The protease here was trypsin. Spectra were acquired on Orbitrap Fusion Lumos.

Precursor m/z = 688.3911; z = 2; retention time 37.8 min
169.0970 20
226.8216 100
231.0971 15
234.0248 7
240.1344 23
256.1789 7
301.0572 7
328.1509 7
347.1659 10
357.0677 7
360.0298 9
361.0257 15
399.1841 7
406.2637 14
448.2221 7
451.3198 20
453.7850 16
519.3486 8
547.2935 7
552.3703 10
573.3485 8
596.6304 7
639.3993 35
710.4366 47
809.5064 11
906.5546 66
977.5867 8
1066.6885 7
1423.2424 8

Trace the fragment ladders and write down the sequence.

The precursor ion at m/z 688.3911 carries charge 2+, so its neutral mass is 1374.768 Da.

From a start of water plus a proton (19.018), the y ions read from the C-terminal end:
y1 451.3198: +432.3020 = K(+304.21)
y2 552.3703: +101.0505 = T
y3 639.3993: +87.0290 = S
y4 710.4366: +71.0373 = A
y5 809.5064: +99.0698 = V
y6 906.5546: +97.0482 = P
y7 977.5867: +71.0321 = A
Subtract the last y ion from the whole peptide (MH+): 398.19 = residues not identified by this step

Start at 1.007 (a proton) and follow the b series from the N-terminus:
b2 231.0971: +230.0898 = a gap consistent with E + T, or M + V
b3 328.1509: +97.0538 = P
b4 399.1841: +71.0332 = A

That gives [230.0898 Da]PAAPVASTK(+304.21); these steps do not settle the rest.

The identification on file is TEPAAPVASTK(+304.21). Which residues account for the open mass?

230.0898: TE, 230.090 by calculation
The whole peptide comes to 1374.768 Da, against 1374.768 measured.

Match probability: 0.99
Marked peaks: 451.3198 [y1]; 552.3703 [y2]; 639.3993 [y3]; 710.4366 [y4]; 809.5064 [y5]; 906.5546 [y6]; 453.7850 [y6²⁺]; 977.5867 [y7]; 573.3485 [y9²⁺]; 231.0971 [b2]; 328.1509 [b3]; 399.1841 [b4]; 169.0970 [PA internal]; 240.1344 [PAA internal]